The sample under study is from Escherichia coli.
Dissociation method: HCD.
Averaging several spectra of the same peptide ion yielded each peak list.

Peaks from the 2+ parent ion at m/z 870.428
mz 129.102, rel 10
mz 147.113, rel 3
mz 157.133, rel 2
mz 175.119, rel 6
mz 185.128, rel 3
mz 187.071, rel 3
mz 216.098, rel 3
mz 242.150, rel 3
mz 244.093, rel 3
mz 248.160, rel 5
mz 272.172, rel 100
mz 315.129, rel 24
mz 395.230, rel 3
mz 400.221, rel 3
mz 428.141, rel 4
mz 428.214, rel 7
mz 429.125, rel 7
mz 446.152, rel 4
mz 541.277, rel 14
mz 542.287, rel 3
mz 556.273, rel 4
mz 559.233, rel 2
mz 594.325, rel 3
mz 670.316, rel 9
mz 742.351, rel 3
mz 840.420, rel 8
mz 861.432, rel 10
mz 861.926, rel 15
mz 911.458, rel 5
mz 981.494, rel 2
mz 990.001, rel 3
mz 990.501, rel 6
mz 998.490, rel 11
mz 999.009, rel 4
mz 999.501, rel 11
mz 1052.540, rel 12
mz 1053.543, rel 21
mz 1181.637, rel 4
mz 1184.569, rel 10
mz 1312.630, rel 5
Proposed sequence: QSDDLKPVF[Deamidated]DQAFTK
How sure: very strong
PTMs: deamidation on F9
Chemical formula: C78H118N18O27
Theoretical neutral mass: 1738.8414 Da
Bond coverage: 7 of 14
Protein: Uncharacterized protein YiaF (yiaF, P0ADK0)
Residues: 141-155
Ion assignments:
147.113  y1+
248.160  y2+
395.230  y3+
594.325  y5+
216.098  b2+
446.152  b4+
559.233  b5+
129.102  y1-H2O+
428.141  b4-H2O+
429.125  b4-NH3+
Likely interfering peptide: ADQIQWSAGIEPGDPR, 2+, precursor 870.42. Ions: y1+ 175.119, b2+ 187.071, y2+ 272.172, b3+ 315.129, b4+ 428.214, y5+ 541.277, b5+ 556.273, y6+ 670.316, b6+ 742.351, y8+ 840.420, y9+ 911.458, y10+ 998.490, y11+ 1184.569, y12+ 1312.630